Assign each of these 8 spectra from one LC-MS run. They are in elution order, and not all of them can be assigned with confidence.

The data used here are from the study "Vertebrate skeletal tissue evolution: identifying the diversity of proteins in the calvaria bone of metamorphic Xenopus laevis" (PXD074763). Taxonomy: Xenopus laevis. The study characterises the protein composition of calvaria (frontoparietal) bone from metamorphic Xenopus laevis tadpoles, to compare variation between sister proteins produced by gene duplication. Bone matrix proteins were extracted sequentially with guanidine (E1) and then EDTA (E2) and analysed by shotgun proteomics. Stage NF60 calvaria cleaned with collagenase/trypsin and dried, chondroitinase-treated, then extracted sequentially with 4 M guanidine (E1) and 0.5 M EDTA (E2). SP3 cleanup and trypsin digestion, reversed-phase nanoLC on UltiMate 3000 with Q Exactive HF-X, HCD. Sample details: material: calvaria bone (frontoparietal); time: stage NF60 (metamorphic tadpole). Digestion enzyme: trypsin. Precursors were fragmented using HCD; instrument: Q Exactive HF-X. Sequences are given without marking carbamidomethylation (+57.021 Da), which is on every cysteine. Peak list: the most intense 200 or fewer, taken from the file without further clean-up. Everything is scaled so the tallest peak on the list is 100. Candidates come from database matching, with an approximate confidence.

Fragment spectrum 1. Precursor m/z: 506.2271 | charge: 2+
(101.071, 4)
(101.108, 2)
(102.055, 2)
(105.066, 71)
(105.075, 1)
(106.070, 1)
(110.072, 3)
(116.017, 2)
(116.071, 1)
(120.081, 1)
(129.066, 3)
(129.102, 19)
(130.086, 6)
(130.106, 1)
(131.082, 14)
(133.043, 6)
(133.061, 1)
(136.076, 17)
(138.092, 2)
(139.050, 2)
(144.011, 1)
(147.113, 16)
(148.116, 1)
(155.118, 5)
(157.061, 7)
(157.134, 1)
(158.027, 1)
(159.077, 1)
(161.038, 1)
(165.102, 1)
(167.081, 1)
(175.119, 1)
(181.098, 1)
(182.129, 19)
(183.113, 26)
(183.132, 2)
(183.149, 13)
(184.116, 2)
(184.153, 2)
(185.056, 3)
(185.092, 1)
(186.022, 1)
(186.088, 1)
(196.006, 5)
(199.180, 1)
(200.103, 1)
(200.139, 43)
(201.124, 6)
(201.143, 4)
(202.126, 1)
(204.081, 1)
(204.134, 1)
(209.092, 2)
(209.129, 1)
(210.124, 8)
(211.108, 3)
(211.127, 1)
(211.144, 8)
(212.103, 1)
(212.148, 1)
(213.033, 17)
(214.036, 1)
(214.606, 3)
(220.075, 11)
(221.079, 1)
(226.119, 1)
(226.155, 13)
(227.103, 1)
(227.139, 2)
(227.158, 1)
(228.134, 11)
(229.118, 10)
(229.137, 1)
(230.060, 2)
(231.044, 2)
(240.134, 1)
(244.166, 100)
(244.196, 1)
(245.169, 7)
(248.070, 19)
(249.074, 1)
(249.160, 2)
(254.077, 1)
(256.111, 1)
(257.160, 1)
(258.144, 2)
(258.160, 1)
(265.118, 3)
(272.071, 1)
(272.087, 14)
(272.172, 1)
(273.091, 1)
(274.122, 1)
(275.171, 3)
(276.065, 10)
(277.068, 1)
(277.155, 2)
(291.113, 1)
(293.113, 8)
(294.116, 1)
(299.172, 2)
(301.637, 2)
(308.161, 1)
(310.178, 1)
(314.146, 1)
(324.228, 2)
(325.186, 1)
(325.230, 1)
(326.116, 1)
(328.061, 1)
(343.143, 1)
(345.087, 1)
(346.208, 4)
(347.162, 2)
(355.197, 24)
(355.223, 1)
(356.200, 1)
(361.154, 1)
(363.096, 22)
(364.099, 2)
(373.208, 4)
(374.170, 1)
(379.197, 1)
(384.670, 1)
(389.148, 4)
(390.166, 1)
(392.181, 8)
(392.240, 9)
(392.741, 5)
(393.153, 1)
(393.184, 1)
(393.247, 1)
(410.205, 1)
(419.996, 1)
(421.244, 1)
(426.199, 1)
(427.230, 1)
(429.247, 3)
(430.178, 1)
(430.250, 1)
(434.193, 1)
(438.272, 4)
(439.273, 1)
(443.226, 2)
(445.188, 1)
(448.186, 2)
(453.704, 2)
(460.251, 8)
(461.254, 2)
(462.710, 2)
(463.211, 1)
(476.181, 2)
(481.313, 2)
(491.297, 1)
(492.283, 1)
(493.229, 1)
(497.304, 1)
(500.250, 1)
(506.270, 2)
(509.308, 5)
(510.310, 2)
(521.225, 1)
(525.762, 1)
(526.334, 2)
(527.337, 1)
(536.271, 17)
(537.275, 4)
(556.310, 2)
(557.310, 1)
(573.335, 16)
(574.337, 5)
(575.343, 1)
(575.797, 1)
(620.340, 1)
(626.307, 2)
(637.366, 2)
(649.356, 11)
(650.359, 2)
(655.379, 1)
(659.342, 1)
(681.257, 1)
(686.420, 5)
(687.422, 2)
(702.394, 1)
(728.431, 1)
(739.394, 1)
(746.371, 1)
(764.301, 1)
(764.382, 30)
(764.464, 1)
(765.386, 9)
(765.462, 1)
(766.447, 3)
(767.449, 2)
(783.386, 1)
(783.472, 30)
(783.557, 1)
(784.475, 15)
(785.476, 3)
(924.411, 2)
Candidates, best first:
1) SCDIYEPK | 99%
Theoretical neutral mass: 1010.4379 Da | Neutral mass: 1010.440 Da | Termini: one end was not made by the enzyme
Annotation: 147.113: y1, 244.166: y2, 373.208: y3, 536.271: y4, 649.356: y5, 764.382: y6, 924.411: y7, 462.710: y7++, 248.070: b2, 363.096: b3, 476.181: b4, 129.102: y1-H2O, 130.086: y1-NH3, 226.155: y2-H2O, 227.139: y2-NH3, 355.197: y3-H2O, 746.371: y6-H2O, 453.704: y7-H2O++, 230.060: b2-H2O, 345.087: b3-H2O, 220.075: a2, 448.186: a4, 389.148: CDI internal, 390.166: YEP internal, 392.181: DIY internal, 521.225: DIYE internal, 101.108: immonium K, 102.055: immonium E, 133.043: immonium C(cam), 136.076: immonium Y, 130.106: y1-H2O M+1, 148.116: y1 M+1, 221.079: a2 M+1, 227.158: y2-H2O M+1, 245.169: y2 M+1, 249.074: b2 M+1, 356.200: y3-H2O M+1, 364.099: b3 M+1, 463.211: y7++ M+1, 537.275: y4 M+1, 650.359: y5 M+1, 765.386: y6 M+1

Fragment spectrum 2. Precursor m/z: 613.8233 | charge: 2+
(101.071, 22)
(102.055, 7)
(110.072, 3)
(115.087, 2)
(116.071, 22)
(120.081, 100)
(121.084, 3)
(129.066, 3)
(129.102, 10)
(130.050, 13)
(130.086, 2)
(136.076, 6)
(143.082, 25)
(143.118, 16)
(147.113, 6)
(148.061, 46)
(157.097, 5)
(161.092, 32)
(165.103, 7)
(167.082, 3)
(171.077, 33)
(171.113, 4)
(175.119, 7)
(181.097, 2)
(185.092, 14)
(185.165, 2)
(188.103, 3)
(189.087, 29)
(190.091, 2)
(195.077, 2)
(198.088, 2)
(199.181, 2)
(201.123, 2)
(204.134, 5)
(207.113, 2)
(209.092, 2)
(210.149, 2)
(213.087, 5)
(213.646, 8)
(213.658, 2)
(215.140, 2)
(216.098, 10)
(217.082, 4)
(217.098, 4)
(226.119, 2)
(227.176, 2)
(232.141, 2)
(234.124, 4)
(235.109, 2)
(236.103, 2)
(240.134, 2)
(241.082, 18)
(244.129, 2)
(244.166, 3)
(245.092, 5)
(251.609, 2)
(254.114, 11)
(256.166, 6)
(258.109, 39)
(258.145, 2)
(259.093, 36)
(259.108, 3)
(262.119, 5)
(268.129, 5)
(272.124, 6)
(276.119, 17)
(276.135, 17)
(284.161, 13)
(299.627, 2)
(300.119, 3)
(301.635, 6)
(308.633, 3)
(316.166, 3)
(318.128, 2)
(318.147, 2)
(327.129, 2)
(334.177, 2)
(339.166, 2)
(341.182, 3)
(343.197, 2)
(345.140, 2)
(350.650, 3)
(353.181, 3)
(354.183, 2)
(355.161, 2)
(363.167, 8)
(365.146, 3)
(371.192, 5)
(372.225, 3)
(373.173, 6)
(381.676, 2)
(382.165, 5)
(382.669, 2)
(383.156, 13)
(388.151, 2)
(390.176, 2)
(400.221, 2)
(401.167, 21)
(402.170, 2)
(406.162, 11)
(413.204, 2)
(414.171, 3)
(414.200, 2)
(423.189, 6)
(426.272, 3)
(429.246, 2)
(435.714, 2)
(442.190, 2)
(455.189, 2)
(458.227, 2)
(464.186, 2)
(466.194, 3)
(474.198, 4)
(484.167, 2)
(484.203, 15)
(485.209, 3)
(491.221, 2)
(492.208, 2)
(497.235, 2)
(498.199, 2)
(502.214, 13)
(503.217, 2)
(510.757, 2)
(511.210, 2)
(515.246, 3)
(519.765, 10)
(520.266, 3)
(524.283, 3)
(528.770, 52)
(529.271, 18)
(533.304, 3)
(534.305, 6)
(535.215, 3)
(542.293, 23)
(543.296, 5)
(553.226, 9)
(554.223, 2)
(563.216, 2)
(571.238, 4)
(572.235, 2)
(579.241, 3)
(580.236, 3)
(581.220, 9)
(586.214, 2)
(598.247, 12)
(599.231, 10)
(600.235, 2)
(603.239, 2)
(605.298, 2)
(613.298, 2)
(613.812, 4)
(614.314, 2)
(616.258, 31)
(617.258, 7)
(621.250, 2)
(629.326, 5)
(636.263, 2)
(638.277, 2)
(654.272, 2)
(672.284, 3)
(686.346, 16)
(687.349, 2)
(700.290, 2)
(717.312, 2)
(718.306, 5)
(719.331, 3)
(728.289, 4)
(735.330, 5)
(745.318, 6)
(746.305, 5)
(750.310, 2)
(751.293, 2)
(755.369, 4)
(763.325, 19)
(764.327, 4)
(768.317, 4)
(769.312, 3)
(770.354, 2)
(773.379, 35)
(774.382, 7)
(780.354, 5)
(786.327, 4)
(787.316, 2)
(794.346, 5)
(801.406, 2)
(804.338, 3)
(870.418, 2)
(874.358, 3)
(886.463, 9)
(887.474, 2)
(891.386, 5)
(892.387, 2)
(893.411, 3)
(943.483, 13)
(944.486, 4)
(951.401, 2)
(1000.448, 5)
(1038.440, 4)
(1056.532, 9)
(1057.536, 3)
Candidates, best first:
1) GLP(ox)GLSGSP(ox)GPAGK | 75%
2) something else | 25%
Neutral mass: 1225.632 Da
Annotation: 147.113: y1, 204.134: y2, 372.225: y4, 429.246: y5, 542.293: y6, 629.326: y7, 686.346: y8, 773.379: y9, 886.463: y10, 943.483: y11, 1056.532: y12, 528.770: y12++, 171.113: b2, 284.161: b3, 341.182: b4, 129.102: y1-H2O, 130.086: y1-NH3, 258.145: y3-NH3, 755.369: y9-H2O, 519.765: y12-H2O++, 143.118: a2, 256.166: a3, 226.119: GPA internal, 258.109: GSP(ox) internal, 268.129: P(ox)GP internal, 339.166: P(ox)GPA internal, 345.140: SGSP(ox) internal, 355.161: SP(ox)GP internal, 371.192: P(ox)GLS internal, 515.246: P(ox)GLSGS internal, 520.266: y12-H2O++ M+1, 529.271: y12++ M+1, 543.296: y6 M+1, 687.349: y8 M+1, 774.382: y9 M+1, 887.474: y10 M+1, 944.486: y11 M+1, 1057.536: y12 M+1

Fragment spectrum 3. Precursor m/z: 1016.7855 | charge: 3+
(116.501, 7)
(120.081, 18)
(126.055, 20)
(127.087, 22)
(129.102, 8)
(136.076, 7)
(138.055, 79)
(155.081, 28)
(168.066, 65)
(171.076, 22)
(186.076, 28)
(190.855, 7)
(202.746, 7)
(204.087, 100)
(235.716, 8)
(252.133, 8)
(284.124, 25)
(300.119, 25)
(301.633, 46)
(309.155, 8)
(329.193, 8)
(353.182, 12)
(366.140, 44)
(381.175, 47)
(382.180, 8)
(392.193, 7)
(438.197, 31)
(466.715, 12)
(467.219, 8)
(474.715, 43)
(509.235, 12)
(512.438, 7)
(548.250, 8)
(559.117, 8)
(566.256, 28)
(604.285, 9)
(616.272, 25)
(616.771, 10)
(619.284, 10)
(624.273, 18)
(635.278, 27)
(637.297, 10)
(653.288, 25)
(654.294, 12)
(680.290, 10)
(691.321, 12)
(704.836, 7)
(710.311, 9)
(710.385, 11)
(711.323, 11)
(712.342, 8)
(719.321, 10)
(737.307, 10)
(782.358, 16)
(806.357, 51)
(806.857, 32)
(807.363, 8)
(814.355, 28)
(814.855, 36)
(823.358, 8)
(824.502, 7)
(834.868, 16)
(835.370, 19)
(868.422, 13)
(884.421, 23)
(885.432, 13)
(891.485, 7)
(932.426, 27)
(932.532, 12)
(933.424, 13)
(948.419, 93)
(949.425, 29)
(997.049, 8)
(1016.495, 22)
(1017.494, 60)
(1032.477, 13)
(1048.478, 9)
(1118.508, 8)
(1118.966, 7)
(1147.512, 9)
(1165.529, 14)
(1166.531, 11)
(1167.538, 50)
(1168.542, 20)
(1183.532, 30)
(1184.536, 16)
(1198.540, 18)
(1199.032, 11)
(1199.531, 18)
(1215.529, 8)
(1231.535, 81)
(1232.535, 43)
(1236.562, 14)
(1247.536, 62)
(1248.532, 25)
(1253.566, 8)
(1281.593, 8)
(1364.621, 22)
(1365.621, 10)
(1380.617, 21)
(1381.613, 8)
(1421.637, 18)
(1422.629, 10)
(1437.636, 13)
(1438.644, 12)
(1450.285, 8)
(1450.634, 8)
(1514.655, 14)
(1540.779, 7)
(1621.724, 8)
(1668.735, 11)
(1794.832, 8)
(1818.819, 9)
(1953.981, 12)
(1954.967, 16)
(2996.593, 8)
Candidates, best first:
1) GPPGP(ox)SGSP(ox)GPQGFQGPPGEPGEP(ox)GSSGAM(ox)GPR | 45%
2) GPPGP(ox)SGSP(ox)GPQGFQGPPGEP(ox)GEPGSSGAM(ox)GPR | 20%
3) GPP(ox)GPSGSP(ox)GPQGFQGPPGEP(ox)GEPGSSGAM(ox)GPR | 5%
4) something else | 30%
The site of the modification is ambiguous.
Neutral mass: 3047.335 Da
Annotation for the leading candidate: 329.193: y3, 604.285: y6, 691.321: y7, 835.370: y9, 948.419: y10, 474.715: y10++, 1231.535: y13, 616.272: y13++, 1514.655: y16, 806.357: y17++, 1668.735: y18, 834.868: y18++, 1198.540: y25++, 155.081: b2, 252.133: b3, 309.155: b4, 509.235: b6, 566.256: b7, 653.288: b8, 823.358: b10, 1048.478: b12, 1380.617: b15, 1437.636: b16, 884.421: y10-CH4SO, 1167.538: y13-CH4SO, 1166.531: y25-CH4SO++, 548.250: b7-H2O, 635.278: b8-H2O, 127.087: a2, 284.124: PGE internal, 300.119: GEP(ox) internal, 381.175: PPGE internal, 438.197: PGEPG internal, 120.081: immonium F, 382.180: PPGE internal M+1, 616.771: y13++ M+1, 654.294: b8 M+1, 806.857: y17++ M+1, 807.363: y17++ M+2, 885.432: y10-CH4SO M+1, 949.425: y10 M+1, 1168.542: y13-CH4SO M+1, 1199.032: y25++ M+1, 1199.531: y25++ M+2, 1232.535: y13 M+1, 1381.613: b15 M+1, 1438.644: b16 M+1

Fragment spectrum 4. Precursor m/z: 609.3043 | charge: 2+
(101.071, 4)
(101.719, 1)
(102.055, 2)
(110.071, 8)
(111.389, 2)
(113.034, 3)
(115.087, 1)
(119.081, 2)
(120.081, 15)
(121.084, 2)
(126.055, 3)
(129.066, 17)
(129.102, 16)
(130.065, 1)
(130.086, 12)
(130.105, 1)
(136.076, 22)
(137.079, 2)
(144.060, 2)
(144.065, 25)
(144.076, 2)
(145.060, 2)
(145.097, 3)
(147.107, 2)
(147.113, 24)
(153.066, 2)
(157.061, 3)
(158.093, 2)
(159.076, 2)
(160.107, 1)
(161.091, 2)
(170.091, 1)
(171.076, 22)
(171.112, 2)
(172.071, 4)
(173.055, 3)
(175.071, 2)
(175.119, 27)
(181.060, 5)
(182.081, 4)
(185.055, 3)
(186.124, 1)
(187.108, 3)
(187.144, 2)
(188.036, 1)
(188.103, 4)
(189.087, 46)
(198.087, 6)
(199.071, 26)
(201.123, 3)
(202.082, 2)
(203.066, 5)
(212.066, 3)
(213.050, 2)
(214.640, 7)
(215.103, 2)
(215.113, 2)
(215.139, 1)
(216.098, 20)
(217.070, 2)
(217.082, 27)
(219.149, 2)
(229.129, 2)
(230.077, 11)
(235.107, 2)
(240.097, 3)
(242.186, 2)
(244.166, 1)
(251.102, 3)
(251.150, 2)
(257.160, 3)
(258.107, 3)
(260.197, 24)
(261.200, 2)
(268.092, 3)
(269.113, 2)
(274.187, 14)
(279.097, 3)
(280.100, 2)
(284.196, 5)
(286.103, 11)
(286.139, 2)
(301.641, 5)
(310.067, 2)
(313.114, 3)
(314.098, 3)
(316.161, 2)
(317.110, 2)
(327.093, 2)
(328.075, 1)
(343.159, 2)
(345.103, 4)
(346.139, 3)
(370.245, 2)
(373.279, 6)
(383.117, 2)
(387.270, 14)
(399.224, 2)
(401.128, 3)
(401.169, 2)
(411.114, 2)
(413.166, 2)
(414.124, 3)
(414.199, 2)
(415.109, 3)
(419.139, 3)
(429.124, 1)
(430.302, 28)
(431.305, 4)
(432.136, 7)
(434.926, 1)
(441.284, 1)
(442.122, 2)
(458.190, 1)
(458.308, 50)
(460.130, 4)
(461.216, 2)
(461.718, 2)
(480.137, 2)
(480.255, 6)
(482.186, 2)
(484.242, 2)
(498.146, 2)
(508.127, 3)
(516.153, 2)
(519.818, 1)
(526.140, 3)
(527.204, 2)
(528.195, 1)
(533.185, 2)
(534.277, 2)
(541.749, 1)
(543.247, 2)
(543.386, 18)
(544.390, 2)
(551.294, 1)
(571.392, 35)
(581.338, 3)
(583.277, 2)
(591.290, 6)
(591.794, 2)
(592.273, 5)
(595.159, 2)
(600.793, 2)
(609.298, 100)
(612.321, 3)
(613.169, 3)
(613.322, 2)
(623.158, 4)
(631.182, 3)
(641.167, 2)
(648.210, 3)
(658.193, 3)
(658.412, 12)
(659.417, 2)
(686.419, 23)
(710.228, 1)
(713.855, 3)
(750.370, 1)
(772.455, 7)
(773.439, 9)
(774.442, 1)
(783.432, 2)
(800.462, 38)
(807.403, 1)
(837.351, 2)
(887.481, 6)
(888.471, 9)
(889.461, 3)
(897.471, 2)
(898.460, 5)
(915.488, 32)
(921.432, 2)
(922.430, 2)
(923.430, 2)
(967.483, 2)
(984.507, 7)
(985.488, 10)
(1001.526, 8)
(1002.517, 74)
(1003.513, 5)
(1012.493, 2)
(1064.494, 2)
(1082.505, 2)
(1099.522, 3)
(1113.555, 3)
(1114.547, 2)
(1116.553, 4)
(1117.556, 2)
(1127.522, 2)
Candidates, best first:
1) TNNDN(deam)DIGLLK | 60%
2) TNN(deam)DNDIGLLK | 40%
The site of the modification is ambiguous.
Neutral mass: 1216.594 Da
Annotation for the leading candidate: 147.113: y1, 260.197: y2, 373.279: y3, 430.302: y4, 543.386: y5, 658.412: y6, 773.439: y7, 888.471: y8, 1002.517: y9, 1116.553: y10, 216.098: b2, 129.102: y1-H2O, 130.086: y1-NH3, 242.186: y2-H2O, 984.507: y9-H2O, 985.488: y9-NH3, 1099.522: y10-NH3, 198.087: b2-H2O, 199.071: b2-NH3, 313.114: b3-NH3, 658.193: b6-NH3, 188.103: a2, 600.793: precursor-NH3++, 284.196: IGL internal, 286.139: DIG internal, 345.103: NDN(deam) internal, 399.224: DIGL internal, 401.169: N(deam)DIG internal, 460.130: NDN(deam)D internal, 130.105: y1-H2O M+1, 261.200: y2 M+1, 431.305: y4 M+1, 544.390: y5 M+1, 659.417: y6 M+1, 774.442: y7 M+1, 1003.513: y9 M+1, 1117.556: y10 M+1

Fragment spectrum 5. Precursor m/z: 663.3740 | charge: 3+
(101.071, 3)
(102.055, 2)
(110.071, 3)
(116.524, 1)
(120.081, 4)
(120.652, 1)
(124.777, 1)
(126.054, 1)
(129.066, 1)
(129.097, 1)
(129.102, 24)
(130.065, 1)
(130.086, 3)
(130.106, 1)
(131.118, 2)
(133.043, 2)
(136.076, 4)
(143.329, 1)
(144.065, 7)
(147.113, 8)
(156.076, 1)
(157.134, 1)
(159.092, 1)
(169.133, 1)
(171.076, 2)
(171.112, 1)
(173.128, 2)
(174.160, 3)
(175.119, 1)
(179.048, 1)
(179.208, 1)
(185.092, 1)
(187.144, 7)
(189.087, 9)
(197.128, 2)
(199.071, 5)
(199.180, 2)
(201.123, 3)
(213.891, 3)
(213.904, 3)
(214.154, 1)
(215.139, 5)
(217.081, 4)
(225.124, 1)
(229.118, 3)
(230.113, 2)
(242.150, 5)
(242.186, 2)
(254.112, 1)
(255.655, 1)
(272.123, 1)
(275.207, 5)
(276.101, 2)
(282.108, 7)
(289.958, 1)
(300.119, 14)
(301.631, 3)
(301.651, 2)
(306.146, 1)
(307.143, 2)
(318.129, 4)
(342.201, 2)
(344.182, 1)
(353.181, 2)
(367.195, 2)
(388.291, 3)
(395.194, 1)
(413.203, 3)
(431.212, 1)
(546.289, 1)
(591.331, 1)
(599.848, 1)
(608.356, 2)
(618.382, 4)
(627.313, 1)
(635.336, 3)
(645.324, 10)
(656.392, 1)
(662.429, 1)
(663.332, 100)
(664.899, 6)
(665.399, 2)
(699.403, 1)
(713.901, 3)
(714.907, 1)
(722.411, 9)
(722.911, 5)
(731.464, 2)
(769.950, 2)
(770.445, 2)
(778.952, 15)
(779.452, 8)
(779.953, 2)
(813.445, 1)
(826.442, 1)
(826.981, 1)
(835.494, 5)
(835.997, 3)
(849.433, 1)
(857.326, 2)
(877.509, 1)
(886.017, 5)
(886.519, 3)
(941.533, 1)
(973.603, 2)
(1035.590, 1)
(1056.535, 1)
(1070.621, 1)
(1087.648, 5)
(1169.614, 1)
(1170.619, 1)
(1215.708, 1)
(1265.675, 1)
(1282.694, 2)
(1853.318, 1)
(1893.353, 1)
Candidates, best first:
1) DTTLLDLQNNKITEIKK via the M+1 peak | 99%
Theoretical neutral mass: 1986.0997 Da | Neutral mass: 1987.100 Da (M+1 peak)
Annotation: 147.113: y1, 275.207: y2, 388.291: y3, 618.382: y5, 731.464: y6, 973.603: y8, 1087.648: y9, 1215.708: y10, 608.356: y10++, 722.411: y12++, 778.952: y13++, 835.494: y14++, 886.017: y15++, 217.081: b2, 318.129: b3, 431.212: b4, 129.102: y1-H2O, 130.086: y1-NH3, 1070.621: y9-NH3, 599.848: y10-NH3++, 713.901: y12-NH3++, 769.950: y13-H2O++, 770.445: y13-NH3++, 826.981: y14-NH3++, 877.509: y15-NH3++, 199.071: b2-H2O, 300.119: b3-H2O, 413.203: b4-H2O, 189.087: a2, 187.144: TL-CO internal, 197.128: TL-H2O internal, 201.123: LD-CO internal, 214.154: LQ-CO internal, 215.139: TL internal, 229.118: LD internal, 242.150: LQ internal, 242.186: KI internal, 342.201: LLD internal, 344.182: ITE internal, 101.071: immonium Q, 102.055: immonium E, 130.106: y1-H2O M+1, 722.911: y12++ M+1, 779.452: y13++ M+1, 779.953: y13++ M+2, 835.997: y14++ M+1, 886.519: y15++ M+1

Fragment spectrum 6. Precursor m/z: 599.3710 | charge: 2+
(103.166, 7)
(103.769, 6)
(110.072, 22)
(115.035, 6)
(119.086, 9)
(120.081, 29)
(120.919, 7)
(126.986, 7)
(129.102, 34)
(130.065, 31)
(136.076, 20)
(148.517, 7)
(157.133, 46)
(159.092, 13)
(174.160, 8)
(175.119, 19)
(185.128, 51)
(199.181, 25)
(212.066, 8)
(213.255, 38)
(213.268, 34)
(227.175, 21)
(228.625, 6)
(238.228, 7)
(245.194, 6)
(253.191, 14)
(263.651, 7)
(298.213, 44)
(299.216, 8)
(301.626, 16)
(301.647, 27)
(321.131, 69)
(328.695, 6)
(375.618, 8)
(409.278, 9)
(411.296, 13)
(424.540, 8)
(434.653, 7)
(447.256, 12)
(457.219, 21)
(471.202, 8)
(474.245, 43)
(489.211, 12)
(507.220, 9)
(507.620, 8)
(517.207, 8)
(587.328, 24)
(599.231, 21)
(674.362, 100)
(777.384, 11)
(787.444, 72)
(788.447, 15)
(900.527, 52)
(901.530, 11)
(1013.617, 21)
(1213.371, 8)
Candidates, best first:
1) AIILISLP(ox)WR | 45%
2) AIILISLPW(ox)R | 30%
3) something else | 25%
The site of the modification is ambiguous.
Neutral mass: 1196.727 Da
Annotation for the leading candidate: 175.119: y1, 474.245: y3, 587.328: y4, 674.362: y5, 787.444: y6, 900.527: y7, 1013.617: y8, 185.128: b2, 298.213: b3, 411.296: b4, 457.219: y3-NH3, 157.133: a2, 199.181: II-CO internal, 227.175: II internal, 159.092: immonium W, 299.216: b3 M+1, 788.447: y6 M+1, 901.530: y7 M+1

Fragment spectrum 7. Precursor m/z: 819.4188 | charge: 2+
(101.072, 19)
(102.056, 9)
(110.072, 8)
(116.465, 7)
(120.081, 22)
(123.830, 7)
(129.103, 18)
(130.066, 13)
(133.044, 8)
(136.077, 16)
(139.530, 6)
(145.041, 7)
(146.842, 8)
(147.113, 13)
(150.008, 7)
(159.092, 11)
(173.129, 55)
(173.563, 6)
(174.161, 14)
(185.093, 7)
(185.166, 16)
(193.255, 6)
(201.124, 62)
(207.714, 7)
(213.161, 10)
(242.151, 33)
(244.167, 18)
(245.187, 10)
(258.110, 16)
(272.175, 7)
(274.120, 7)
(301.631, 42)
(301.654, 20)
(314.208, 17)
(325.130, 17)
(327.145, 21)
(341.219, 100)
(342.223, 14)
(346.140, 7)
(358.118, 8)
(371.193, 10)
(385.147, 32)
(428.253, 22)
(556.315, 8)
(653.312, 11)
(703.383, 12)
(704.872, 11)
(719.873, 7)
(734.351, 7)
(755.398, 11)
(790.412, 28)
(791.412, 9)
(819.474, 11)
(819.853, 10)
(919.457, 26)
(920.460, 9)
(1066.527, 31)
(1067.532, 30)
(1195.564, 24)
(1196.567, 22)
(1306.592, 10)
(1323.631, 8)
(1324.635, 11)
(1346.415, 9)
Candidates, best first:
1) SLLQEFESFQSPPK via the M+1 peak | 99%
Theoretical neutral mass: 1635.8144 Da | Protein match: Neurosecretory protein VGF (LOC108703510, A0A8J0TUR0) | Residues: 96-109 | Organism: Xenopus laevis | Neutral mass: 1636.823 Da (M+1 peak)
Annotation: 147.113: y1, 244.167: y2, 341.219: y3, 428.253: y4, 556.315: y5, 703.383: y6, 790.412: y7, 919.457: y8, 1066.527: y9, 1195.564: y10, 1323.631: y11, 201.124: b2, 314.208: b3, 129.103: y1-H2O, 1306.592: y11-NH3, 653.312: y11-H2O++, 173.129: a2, 185.093: SP internal, 242.151: LQ internal, 258.110: QE internal, 371.193: LQE internal, 101.072: immonium Q, 102.056: immonium E, 120.081: immonium F, 342.223: y3 M+1, 791.412: y7 M+1, 920.460: y8 M+1, 1067.532: y9 M+1, 1196.567: y10 M+1, 1324.635: y11 M+1

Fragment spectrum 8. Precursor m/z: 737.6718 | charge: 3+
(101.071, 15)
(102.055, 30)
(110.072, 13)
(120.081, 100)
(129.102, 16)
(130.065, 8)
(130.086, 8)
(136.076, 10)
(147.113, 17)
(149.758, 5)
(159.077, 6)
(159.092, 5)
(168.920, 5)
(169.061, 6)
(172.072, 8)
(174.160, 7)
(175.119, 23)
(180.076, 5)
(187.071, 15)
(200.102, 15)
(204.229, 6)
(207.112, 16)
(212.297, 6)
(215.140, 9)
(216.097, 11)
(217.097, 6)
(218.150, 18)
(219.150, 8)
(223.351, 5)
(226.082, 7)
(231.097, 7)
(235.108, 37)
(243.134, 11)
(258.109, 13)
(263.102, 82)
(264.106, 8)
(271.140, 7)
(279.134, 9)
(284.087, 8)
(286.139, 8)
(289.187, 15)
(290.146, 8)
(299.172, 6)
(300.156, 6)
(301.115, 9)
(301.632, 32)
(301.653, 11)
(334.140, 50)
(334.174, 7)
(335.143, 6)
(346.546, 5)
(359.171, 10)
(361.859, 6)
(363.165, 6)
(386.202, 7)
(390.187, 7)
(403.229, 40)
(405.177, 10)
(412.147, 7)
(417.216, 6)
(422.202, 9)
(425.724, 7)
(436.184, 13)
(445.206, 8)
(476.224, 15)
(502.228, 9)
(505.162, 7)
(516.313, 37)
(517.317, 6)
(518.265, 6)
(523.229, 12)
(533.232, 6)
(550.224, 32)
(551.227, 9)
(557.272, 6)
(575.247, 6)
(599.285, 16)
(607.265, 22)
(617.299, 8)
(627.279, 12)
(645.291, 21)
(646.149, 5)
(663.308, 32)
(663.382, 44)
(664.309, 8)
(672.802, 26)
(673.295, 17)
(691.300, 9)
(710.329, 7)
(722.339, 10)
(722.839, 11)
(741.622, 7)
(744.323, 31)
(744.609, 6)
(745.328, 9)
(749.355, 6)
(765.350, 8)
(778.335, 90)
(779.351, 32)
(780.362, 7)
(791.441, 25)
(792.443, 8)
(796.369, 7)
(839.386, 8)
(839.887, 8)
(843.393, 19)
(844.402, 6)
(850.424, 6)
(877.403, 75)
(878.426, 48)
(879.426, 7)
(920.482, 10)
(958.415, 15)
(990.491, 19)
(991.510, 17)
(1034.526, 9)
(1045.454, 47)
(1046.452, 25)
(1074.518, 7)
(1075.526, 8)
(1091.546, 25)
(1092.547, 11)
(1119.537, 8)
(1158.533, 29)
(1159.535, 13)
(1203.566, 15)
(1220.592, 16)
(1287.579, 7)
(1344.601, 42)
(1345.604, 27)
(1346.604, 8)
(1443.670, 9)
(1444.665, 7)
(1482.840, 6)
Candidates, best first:
1) FDAAQSFVGEISDVHMWDR via the M+1 peak | 99%
Theoretical neutral mass: 2208.9899 Da | Neutral mass: 2209.994 Da (M+1 peak)
Annotation: 175.119: y1, 290.146: y2, 476.224: y3, 607.265: y4, 744.323: y5, 843.393: y6, 422.202: y6++, 958.415: y7, 1045.454: y8, 523.229: y8++, 1158.533: y9, 1287.579: y10, 1344.601: y11, 672.802: y11++, 1443.670: y12, 722.339: y12++, 839.386: y14++, 263.102: b2, 334.140: b3, 405.177: b4, 533.232: b5, 235.108: a2, 258.109: DAA internal, 271.140: AAQ internal, 286.139: VGE internal, 300.156: GEI internal, 334.174: SFV internal, 363.165: QSF internal, 101.071: immonium Q, 102.055: immonium E, 110.072: immonium H, 120.081: immonium F, 159.092: immonium W, 264.106: b2 M+1, 335.143: b3 M+1, 722.839: y12++ M+1, 745.328: y5 M+1, 839.887: y14++ M+1, 844.402: y6 M+1, 1046.452: y8 M+1, 1159.535: y9 M+1, 1345.604: y11 M+1, 1346.604: y11 M+2, 1444.665: y12 M+1